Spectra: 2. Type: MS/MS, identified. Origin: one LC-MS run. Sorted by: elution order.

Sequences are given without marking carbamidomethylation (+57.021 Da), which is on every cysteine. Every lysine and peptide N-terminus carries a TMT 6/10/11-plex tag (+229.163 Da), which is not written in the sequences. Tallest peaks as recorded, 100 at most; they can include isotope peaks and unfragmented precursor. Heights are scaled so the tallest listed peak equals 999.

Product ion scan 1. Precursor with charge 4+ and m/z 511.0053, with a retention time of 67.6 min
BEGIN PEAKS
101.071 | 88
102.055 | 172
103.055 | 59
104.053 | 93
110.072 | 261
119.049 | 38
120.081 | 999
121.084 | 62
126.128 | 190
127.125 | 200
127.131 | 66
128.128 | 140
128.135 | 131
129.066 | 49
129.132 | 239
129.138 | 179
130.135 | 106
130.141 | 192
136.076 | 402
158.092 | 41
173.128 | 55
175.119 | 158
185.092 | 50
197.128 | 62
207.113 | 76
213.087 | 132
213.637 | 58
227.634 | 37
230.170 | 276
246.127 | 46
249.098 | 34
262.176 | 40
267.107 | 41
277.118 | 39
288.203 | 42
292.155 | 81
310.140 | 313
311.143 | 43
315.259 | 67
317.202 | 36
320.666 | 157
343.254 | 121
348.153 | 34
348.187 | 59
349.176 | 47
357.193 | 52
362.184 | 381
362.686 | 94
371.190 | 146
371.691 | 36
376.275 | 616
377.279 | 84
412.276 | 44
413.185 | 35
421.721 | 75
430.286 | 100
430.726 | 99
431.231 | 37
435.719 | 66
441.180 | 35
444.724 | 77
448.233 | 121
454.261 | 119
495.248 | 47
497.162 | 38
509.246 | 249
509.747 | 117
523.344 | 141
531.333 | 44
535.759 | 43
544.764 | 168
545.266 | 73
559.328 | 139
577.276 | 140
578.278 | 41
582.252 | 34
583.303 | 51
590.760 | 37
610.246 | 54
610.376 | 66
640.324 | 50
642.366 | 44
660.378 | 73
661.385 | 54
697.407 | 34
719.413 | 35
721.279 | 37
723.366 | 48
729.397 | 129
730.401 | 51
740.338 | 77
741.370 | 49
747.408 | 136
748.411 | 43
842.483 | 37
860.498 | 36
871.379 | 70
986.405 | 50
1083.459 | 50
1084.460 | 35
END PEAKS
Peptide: ISETSLPPDMYECLR at M+1, 99%
Backbone bonds with an ion: 14 of 14
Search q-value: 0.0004
Observed mass: 2039.992 Da (M+1 peak)
Assigned peaks: {"102.055": "immonium E", "104.053": "immonium M", "126.128": "reporter", "127.125": "reporter", "127.131": "reporter", "128.128": "reporter", "128.135": "reporter", "129.132": "reporter", "129.138": "reporter", "130.135": "reporter", "130.141": "reporter", "136.076": "immonium Y", "158.092": "y(1)-NH3", "175.119": "y(1)", "230.170": "intact tag", "288.203": "y(2)", "310.140": "internal PPD", "311.143": "internal PPD iso1", "315.259": "a(1)", "343.254": "b(1)", "412.276": "b(2)-H2O", "430.286": "b(2)", "441.180": "internal PPDM", "448.233": "y(3)", "531.333": "a(3)", "559.328": "b(3)", "577.276": "y(4)", "578.278": "y(4) iso1", "582.252": "y(9)-NH3(2+)", "590.760": "y(9)(2+)", "642.366": "b(4)-H2O", "660.378": "b(4)", "661.385": "b(4) iso1", "719.413": "a(5)", "729.397": "b(5)-H2O", "730.401": "b(5)-H2O iso1", "740.338": "y(5)", "747.408": "b(5)", "748.411": "b(5) iso1", "842.483": "b(6)-H2O", "860.498": "b(6)", "871.379": "y(6)", "986.405": "y(7)", "1083.459": "y(8)", "1084.460": "y(8) iso1"}

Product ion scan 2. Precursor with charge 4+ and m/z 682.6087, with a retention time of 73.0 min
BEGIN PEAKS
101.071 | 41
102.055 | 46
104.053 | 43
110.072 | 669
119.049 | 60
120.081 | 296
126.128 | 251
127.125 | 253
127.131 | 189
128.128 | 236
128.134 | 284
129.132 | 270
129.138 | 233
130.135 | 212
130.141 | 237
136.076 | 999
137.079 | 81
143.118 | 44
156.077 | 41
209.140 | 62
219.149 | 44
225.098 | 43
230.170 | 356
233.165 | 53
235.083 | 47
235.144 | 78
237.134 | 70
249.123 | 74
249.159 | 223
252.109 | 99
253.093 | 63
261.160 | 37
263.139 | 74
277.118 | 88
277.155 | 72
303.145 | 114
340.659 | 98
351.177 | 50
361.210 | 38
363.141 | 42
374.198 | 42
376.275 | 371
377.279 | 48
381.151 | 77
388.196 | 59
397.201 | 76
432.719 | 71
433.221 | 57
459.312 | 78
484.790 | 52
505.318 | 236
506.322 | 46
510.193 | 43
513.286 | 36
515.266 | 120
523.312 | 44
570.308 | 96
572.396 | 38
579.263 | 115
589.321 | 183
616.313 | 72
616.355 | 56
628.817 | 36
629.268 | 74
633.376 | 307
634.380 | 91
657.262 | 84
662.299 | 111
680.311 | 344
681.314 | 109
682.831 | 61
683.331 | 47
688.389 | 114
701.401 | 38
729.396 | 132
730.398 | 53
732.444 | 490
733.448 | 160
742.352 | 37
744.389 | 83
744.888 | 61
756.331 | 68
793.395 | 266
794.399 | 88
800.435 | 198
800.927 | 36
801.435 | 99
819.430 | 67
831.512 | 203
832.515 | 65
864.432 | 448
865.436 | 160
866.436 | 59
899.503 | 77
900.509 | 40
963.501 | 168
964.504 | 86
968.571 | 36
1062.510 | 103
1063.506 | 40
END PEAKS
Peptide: M[+15.9949]SDTLAVYIFEENHVVQEK at M+1, 99%
Backbone bonds with an ion: 13 of 18
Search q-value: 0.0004
Observed mass: 2726.406 Da (M+1 peak)
Assigned peaks: {"101.071": "immonium Q", "102.055": "immonium E", "104.053": "immonium M", "110.072": "immonium H", "120.081": "immonium F", "126.128": "reporter", "127.125": "reporter", "127.131": "reporter", "128.128": "reporter", "128.134": "reporter", "129.132": "reporter", "129.138": "reporter", "130.135": "reporter", "130.141": "reporter", "136.076": "immonium Y", "137.079": "immonium Y iso1", "209.140": "internal HV-CO", "230.170": "intact tag", "233.165": "internal IF-CO", "235.144": "internal VY-CO", "237.134": "internal HV", "249.123": "internal FE-CO", "249.159": "internal YI-CO", "252.109": "internal NH", "261.160": "internal IF", "263.139": "internal VY", "277.118": "internal FE", "277.155": "internal YI", "351.177": "internal NHV", "363.141": "internal ENH-H2O", "376.275": "y(1)", "377.279": "y(1) iso1", "381.151": "internal ENH", "484.790": "y(6)(2+)", "505.318": "y(2)", "506.322": "y(2) iso1", "510.193": "internal EENH", "515.266": "b(3)-CH4SO", "579.263": "b(3)", "616.313": "b(4)-CH4SO", "616.355": "y(3)-NH3", "633.376": "y(3)", "634.380": "y(3) iso1", "662.299": "b(4)-H2O", "680.311": "b(4)", "681.314": "b(4) iso1", "729.396": "b(5)-CH4SO", "730.398": "b(5)-CH4SO iso1", "732.444": "y(4)", "733.448": "y(4) iso1", "744.389": "y(10)(2+)", "744.888": "y(10)(2+) iso1", "793.395": "b(5)", "794.399": "b(5) iso1", "800.435": "b(6)-CH4SO", "800.927": "y(11)(2+)", "801.435": "y(11)(2+) iso1", "831.512": "y(5)", "832.515": "y(5) iso1", "864.432": "b(6)", "865.436": "b(6) iso1", "866.436": "b(6) iso2", "899.503": "b(7)-CH4SO", "900.509": "b(7)-CH4SO iso1", "963.501": "b(7)", "964.504": "b(7) iso1", "968.571": "y(6)"}

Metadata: The specimen is from Homo sapiens. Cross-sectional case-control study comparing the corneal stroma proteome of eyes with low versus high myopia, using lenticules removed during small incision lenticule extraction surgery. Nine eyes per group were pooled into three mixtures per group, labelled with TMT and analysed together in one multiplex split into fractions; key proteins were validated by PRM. Sample details: run type: fraction series; material: corneal stroma tissue (surgical lenticule); clinical group: myopia; tmt channels: low myopia (3 pools) and high myopia (3 pools); fraction: fraction 5. Protease: trypsin. How were the spectra acquired? On Q Exactive, using HCD.